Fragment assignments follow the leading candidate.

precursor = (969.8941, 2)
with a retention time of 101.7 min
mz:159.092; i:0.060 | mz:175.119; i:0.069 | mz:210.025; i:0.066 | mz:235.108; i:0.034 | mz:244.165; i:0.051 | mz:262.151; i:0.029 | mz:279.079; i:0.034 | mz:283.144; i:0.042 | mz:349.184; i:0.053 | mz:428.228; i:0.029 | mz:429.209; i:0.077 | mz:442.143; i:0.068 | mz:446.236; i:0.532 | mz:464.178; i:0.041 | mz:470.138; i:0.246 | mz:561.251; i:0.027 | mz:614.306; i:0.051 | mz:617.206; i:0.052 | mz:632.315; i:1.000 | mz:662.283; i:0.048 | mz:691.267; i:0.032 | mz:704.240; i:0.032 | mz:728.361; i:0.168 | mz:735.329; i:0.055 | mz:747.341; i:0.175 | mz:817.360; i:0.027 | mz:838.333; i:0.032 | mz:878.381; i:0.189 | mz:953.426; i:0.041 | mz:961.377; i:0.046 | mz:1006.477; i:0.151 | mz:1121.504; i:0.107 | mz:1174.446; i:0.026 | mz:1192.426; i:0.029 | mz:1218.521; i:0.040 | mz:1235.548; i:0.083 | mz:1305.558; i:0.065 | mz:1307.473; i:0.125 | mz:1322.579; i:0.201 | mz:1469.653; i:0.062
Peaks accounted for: 159.092 [W immonium] | 175.119 [y1+] | 235.108 [internal FS] | 262.151 [y2+] | 279.079 [a2+] | 349.184 [y3+] | 428.228 [y4-H2O+] | 429.209 [y4-NH3+] | 442.143 [a3+] | 446.236 [y4+] | 464.178 [internal FSND] | 470.138 [b3+] | 561.251 [y9++] | 614.306 [y5-H2O+] | 617.206 [b4+] | 632.315 [y5+] | 704.240 [b5+] | 735.329 [y12++] | 747.341 [y6+] | 878.381 [y7+] | 961.377 [prec-NH3++] | 1006.477 [y8+] | 1121.504 [y9+] | 1218.521 [y10-NH3+] | 1235.548 [y10+] | 1305.558 [y11-NH3+] | 1307.473 [b10+] | 1322.579 [y11+] | 1469.653 [y12+]
Peptide candidates:
1. C(pyrocam)YYFSNDKMDWPSSR	70%
2. something else	30%
Measured neutral mass: 1937.774 Da

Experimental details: Species sampled: Salmo salar. Recorded for this sample: material: blood plasma. Enzyme: trypsin. Recorded on Q Exactive.